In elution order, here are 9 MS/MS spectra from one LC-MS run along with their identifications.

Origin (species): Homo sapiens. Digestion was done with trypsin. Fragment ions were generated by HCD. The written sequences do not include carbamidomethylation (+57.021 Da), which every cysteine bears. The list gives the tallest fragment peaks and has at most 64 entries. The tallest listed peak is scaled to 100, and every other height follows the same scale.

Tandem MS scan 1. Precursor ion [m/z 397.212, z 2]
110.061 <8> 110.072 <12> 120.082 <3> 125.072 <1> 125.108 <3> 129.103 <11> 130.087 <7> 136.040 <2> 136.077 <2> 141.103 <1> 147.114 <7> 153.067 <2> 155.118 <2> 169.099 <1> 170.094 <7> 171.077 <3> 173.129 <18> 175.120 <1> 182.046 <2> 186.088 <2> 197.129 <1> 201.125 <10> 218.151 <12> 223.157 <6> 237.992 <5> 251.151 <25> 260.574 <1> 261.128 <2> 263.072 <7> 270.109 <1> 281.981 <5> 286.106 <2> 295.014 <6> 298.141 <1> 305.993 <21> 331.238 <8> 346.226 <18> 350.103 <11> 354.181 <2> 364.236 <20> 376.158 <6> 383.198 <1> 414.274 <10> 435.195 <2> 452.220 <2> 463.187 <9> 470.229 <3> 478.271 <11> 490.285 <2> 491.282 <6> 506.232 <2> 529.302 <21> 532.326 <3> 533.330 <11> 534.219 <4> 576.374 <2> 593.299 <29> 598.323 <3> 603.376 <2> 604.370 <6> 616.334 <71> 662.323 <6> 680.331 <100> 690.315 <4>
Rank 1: LSDM(ox)LAK
Match confidence: 0.99
Taxon: Homo sapiens
Interpreted peaks:
- y(6), 680.331
- y(6)-CH4SO, 616.334
- y(5), 593.299
- y(5)-CH4SO, 529.302
- a(2), 173.129
- y(2), 218.151
- y(4), 478.271
- y(1)-H2O, 129.103
- SDM(ox) internal, 350.103
- b(2), 201.125
- y(4)-CH4SO, 414.274
- b(4), 463.187
- y(3), 331.238
- y(1)-NH3, 130.087
- y(1), 147.114
- y(6)-H2O, 662.323
- DM(ox)L internal, 376.158
- a(4), 435.195
- b(3)-H2O, 298.141

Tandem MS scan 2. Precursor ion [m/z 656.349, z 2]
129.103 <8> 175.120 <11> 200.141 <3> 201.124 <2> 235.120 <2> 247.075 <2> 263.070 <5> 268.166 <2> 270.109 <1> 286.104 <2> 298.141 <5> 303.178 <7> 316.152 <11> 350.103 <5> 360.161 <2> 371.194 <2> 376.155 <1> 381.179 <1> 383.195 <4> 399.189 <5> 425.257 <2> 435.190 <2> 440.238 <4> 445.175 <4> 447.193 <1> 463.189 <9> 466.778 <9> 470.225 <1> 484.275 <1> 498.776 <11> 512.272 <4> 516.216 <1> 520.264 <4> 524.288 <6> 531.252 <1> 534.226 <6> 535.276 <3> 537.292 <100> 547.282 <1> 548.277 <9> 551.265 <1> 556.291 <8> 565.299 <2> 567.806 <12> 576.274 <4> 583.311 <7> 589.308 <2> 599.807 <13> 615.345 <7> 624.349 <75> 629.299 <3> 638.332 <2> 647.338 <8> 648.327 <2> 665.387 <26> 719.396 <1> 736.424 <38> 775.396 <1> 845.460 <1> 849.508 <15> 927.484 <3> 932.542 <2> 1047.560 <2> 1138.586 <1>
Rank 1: LSDM(ox)LAKPHQR
Match confidence: 0.99
Taxon: Homo sapiens
Interpreted peaks:
- y(4), 537.292
- precursor-CH4SO^2, 624.349
- y(6), 736.424
- y(5), 665.387
- y(7), 849.508
- y(10)^2, 599.807
- y(10)-CH4SO^2, 567.806
- y(8)^2, 498.776
- y(1), 175.120
- b(3), 316.152
- y(8)-CH4SO^2, 466.778
- b(4), 463.189
- a(5), 548.277
- precursor-H2O^2, 647.338
- y(9)^2, 556.291
- b(6)-CH4SO, 583.311
- y(2), 303.178
- y(9)-CH4SO^2, 524.288
- b(4)-CH4SO, 399.189
- DM(ox) internal, 263.070
- SDM(ox) internal, 350.103
- b(3)-H2O, 298.141
- y(4)-NH3, 520.264
- b(5), 576.274
- b(4)-H2O, 445.175
- b(5)-CH4SO, 512.272
- y(3), 440.238
- AK internal, 200.141
- b(6)-H2O, 629.299
- y(7)^2, 425.257
- PH internal, 235.120
- y(8)-CH4SO, 932.542
- b(2), 201.124
- a(4), 435.190
- DM(ox)LA internal, 447.193
- y(6)-NH3, 719.396
- y(9)-H2O^2, 547.282
- DM(ox)L internal, 376.155

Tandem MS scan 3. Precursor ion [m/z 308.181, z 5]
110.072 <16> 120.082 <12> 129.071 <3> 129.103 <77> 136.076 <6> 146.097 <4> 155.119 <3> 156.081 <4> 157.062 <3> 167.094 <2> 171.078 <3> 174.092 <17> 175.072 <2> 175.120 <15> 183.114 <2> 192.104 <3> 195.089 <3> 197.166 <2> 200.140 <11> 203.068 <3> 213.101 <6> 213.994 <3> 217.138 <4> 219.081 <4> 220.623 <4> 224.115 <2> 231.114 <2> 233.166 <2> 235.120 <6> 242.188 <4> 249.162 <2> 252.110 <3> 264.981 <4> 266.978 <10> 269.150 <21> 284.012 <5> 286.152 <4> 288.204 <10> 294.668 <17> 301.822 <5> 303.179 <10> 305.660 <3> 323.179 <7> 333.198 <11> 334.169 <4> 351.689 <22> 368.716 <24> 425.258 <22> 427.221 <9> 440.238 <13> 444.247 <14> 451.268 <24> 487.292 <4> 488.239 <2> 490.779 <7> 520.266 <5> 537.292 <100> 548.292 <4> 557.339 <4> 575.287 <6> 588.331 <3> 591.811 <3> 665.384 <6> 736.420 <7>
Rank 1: LKLSDMLAKPHQR
Match confidence: 0.99
Taxon: Homo sapiens
Interpreted peaks:
- y(4), 537.292
- y(6)^2, 368.716
- y(7)^2, 425.258
- y(4)^2, 269.150
- imm H, 110.072
- y(1), 175.120
- KLSD internal, 444.247
- y(3), 440.238
- AK internal, 200.140
- y(5)^2, 333.198
- y(2), 303.179
- y(6), 736.420
- y(8)^2, 490.779
- PH internal, 235.120
- y(5), 665.384
- y(4)-NH3, 520.266
- y(9)^2, 548.292
- b(2), 242.188
- y(3)^2, 220.623
- y(2)-NH3, 286.152
- y(10)^2, 591.811
- SD internal, 203.068
- SD-CO internal, 175.072

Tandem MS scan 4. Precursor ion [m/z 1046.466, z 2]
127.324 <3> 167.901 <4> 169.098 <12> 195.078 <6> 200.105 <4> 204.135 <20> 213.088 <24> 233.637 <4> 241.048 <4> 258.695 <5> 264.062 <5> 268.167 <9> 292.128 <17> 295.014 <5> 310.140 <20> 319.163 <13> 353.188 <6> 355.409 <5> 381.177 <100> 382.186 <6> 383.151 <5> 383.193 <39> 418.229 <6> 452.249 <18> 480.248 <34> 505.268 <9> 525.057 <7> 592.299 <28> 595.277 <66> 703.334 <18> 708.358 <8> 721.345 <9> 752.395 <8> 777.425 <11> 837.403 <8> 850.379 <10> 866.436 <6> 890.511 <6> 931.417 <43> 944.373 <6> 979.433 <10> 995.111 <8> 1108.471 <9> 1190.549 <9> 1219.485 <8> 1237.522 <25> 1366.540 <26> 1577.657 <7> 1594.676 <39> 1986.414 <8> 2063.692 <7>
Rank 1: (ac)-TSPAVDLEEEEEESSVDGK
Match confidence: 0.99
Taxon: Homo sapiens
Interpreted peaks:
- b(4)-H2O, 381.177
- b(6)-H2O, 595.277
- y(17)^2, 931.417
- PAVD internal, 383.193
- y(14), 1594.676
- b(5)-H2O, 480.248
- y(6), 592.299
- y(12), 1366.540
- y(11), 1237.522
- b(2)-H2O, 213.088
- b(3)-H2O, 310.140
- y(2), 204.135
- y(7)-H2O, 703.334
- y(3), 319.163
- PA internal, 169.098
- y(9), 979.433
- y(8), 850.379
- PAV internal, 268.167
- y(5), 505.268
- y(10), 1108.471
- y(7), 721.345
- b(8)-H2O, 837.403
- b(7)-H2O, 708.358
- y(11)-H2O, 1219.485
- y(14)-NH3, 1577.657
- y(4), 418.229

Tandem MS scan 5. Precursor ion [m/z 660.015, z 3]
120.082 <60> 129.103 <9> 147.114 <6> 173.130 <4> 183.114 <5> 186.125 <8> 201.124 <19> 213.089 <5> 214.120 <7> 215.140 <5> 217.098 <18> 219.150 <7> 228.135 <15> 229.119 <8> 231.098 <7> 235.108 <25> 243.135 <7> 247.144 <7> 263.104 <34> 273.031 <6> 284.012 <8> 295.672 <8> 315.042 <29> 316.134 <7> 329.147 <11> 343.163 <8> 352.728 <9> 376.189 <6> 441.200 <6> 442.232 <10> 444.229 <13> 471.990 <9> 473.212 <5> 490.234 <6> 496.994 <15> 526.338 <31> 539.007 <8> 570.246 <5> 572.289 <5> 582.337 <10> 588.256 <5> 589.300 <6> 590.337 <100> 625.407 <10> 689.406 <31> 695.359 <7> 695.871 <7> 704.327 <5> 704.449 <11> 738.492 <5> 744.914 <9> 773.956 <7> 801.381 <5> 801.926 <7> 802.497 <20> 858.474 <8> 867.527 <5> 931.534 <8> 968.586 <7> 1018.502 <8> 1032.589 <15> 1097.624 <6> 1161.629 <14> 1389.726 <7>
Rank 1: FDLNVDIETEIVPAM(ox)KK
Match confidence: 0.99
Taxon: Homo sapiens
Interpreted peaks:
- y(5), 590.337
- imm F, 120.082
- b(2), 263.104
- y(5)-CH4SO, 526.338
- y(6), 689.406
- a(2), 235.108
- y(7), 802.497
- DL-CO internal, 201.124
- y(9), 1032.589
- LN internal, 228.135
- y(10), 1161.629
- PAM(ox)K internal, 444.229
- NVD internal, 329.147
- y(6)-CH4SO, 625.407
- DLNV internal, 442.232
- y(13)^2, 744.914
- y(1)-H2O, 129.103
- DL internal, 229.119
- y(5)^2, 295.672
- DLN internal, 343.163
- y(15)^2, 858.474
- NV-CO internal, 186.125
- y(8), 931.534
- ET internal, 231.098
- PAM(ox) internal, 316.134
- y(12), 1389.726
- y(12)^2, 695.359
- y(14)^2, 801.926
- y(4)^2, 247.144
- IE internal, 243.135
- NV internal, 214.120
- y(9)-CH4SO, 968.586
- b(5), 589.300
- b(3), 376.189
- y(10)-CH4SO, 1097.624
- b(4), 490.234
- y(1), 147.114
- b(6), 704.327
- IE-CO internal, 215.140
- ET-H2O internal, 213.089
- b(4)-NH3, 473.212
- y(7)-CH4SO, 738.492

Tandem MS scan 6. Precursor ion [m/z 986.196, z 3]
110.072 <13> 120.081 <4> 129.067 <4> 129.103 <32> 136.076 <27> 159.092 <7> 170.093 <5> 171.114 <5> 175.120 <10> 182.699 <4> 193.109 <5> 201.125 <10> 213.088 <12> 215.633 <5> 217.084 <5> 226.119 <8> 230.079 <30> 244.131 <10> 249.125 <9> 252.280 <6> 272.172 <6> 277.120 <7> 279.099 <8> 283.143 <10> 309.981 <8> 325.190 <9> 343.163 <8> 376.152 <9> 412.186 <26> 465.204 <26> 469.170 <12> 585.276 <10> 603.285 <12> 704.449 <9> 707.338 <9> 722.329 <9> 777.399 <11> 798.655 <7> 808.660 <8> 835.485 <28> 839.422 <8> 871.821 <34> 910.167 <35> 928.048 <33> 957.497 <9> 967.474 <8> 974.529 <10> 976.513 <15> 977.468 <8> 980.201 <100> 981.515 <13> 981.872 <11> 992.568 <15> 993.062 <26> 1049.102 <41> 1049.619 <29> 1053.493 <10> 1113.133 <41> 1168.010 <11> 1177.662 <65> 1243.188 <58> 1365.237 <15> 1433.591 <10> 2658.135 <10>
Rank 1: EVDKMEQLEGKLHTYSLFGLPRLPR
Match confidence: 0.90
Taxon: Homo sapiens
Interpreted peaks:
- precursor-H2O^3, 980.201
- y(20)^2, 1177.662
- y(21)^2, 1243.188
- y(19)^2, 1113.133
- y(18)^2, 1049.102
- y(23)^3, 910.167
- y(22)^3, 871.821
- y(16)^2, 928.048
- y(14)^2, 835.485
- imm Y, 136.076
- y(17)^2 M+1, 993.062
- y(17)^2, 992.568
- imm H, 110.072
- b(5), 603.285
- y(1), 175.120
- DK internal, 244.131
- a(2), 201.125
- b(5)-H2O, 585.276
- y(2), 272.172
- GL internal, 171.114
- imm F, 120.081

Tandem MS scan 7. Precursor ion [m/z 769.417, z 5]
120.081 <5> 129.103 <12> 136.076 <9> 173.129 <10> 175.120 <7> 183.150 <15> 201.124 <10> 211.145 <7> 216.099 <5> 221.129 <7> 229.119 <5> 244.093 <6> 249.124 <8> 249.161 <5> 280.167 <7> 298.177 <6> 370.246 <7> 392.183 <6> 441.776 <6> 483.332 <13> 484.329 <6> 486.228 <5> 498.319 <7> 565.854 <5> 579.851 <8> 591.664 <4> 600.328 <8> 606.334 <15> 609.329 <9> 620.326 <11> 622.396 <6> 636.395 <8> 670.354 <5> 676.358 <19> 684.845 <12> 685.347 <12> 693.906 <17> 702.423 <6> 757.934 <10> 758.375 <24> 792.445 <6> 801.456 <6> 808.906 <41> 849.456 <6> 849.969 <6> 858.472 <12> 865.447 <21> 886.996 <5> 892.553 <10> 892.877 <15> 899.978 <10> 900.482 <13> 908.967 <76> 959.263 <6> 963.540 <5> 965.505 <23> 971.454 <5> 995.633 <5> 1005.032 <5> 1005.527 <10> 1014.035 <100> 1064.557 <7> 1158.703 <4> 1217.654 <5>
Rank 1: KGIALGKVDIYLDQSNTPLSLTFEAYRFGGHYLR
Match confidence: 0.99
Taxon: Homo sapiens
Interpreted peaks:
- y(17)^2, 1014.035
- y(15)^2, 908.967
- y(13)^2, 808.906
- y(12)^2, 758.375
- y(16)^2, 965.505
- y(14)^2, 865.447
- y(17)^3, 676.358
- b(13)^2, 693.906
- b(17)^3, 606.334
- PL-CO internal, 183.150
- b(5), 483.332
- b(17)-NH3^2, 900.482
- y(6)-NH3, 685.347
- b(16)^2, 858.472
- y(11)^2, 684.845
- y(10)^2, 620.326
- b(14)^2, 757.934
- LS internal, 201.124
- y(17)-H2O^2 M+1, 1005.527
- LS-CO internal, 173.129
- imm Y, 136.076
- b(12)^2, 636.395
- b(11)^2, 579.851
- TF internal, 249.124
- TF-CO internal, 221.129
- y(18)^2, 1064.557
- PL internal, 211.145
- y(1), 175.120
- PLS-H2O internal, 280.167
- b(4), 370.246
- b(10)^2, 498.319
- b(15)^2, 801.456
- b(9)^2, 441.776
- DIY internal, 392.183
- PLS internal, 298.177
- b(15)-H2O^2, 792.445
- b(16)-NH3^2, 849.969
- DQ internal, 244.093
- QS internal, 216.099
- y(17)-H2O^2, 1005.032
- DI internal, 229.119
- imm F, 120.081
- b(10), 995.633
- b(11), 1158.703

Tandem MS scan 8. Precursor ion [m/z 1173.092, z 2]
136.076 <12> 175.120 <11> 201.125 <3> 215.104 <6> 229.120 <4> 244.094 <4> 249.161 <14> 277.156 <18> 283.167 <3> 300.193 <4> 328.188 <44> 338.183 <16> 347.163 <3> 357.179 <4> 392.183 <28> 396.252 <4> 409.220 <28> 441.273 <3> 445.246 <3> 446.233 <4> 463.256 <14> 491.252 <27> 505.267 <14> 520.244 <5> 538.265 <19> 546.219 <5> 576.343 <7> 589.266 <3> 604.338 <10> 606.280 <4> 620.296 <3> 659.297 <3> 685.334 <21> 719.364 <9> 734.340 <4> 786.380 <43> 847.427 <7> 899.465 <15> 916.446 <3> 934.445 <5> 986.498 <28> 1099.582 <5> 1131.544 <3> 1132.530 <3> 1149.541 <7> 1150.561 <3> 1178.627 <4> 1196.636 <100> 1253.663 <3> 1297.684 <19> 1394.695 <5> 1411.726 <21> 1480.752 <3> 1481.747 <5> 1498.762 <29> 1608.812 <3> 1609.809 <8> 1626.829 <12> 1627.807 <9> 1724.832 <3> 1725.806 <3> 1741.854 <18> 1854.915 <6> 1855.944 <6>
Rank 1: VDIYLDQSNTPLSLTFEAYR
Match confidence: 0.99
Taxon: Homo sapiens
Interpreted peaks:
- y(10), 1196.636
- b(3), 328.188
- y(6), 786.380
- y(13), 1498.762
- DIY internal, 392.183
- y(3), 409.220
- y(8), 986.498
- b(4), 491.252
- y(12), 1411.726
- y(5), 685.334
- y(4), 538.265
- y(11), 1297.684
- IY internal, 277.156
- y(15), 1741.854
- y(2), 338.183
- y(7), 899.465
- IY-CO internal, 249.161
- DIYL internal, 505.267
- a(4), 463.256
- y(14), 1626.829
- imm Y, 136.076
- y(1), 175.120
- b(5), 604.338
- b(6), 719.364
- b(10), 1149.541
- a(5), 576.343
- b(7), 847.427
- b(2), 215.104
- y(16), 1854.915
- y(13)-H2O M+1, 1481.747
- YLDQ internal, 520.244
- y(12)-NH3, 1394.695
- y(9), 1099.582
- DQ internal, 244.094
- LDQ internal, 357.179
- DI internal, 229.120
- y(10)-H2O, 1178.627
- a(3), 300.193
- b(8)-H2O, 916.446
- y(13)-H2O, 1480.752
- y(15)-NH3, 1724.832
- LS internal, 201.125
- y(14)-H2O, 1608.812
- b(10)-H2O, 1131.544
- b(10)-NH3, 1132.530

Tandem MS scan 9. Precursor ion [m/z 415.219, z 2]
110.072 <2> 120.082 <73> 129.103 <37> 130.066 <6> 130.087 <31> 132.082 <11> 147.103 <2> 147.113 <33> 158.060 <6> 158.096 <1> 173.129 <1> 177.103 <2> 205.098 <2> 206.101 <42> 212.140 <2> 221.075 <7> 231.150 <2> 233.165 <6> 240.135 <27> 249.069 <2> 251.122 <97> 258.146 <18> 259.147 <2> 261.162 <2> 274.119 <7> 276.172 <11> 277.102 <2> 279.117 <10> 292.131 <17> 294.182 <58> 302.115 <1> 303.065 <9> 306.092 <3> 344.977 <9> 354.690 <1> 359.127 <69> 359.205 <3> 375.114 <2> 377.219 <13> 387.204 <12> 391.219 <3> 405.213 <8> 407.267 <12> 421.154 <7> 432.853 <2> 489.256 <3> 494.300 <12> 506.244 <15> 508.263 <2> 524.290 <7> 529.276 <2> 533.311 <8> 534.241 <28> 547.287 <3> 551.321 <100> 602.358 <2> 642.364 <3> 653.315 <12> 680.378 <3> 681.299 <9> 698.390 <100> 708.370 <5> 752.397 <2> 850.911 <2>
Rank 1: MFGSLFK
Match confidence: 0.99
Taxon: Homo sapiens
Interpreted peaks:
- y(5), 551.321
- y(6), 698.390
- a(2), 251.122
- imm F, 120.082
- y(2), 294.182
- y(1)-H2O, 129.103
- y(1), 147.113
- y(1)-NH3, 130.087
- GSL-H2O internal, 240.135
- GSL internal, 258.146
- FGS internal, 292.131
- y(4), 494.300
- y(3), 407.267
- y(2)-H2O, 276.172
- b(2), 279.117
- y(5)-H2O, 533.311
- FGSL internal, 405.213
- FGS-H2O internal, 274.119
- LF-CO internal, 233.165
- y(6)-H2O, 680.378
- FG internal, 205.098
- FG-CO internal, 177.103
- LF internal, 261.162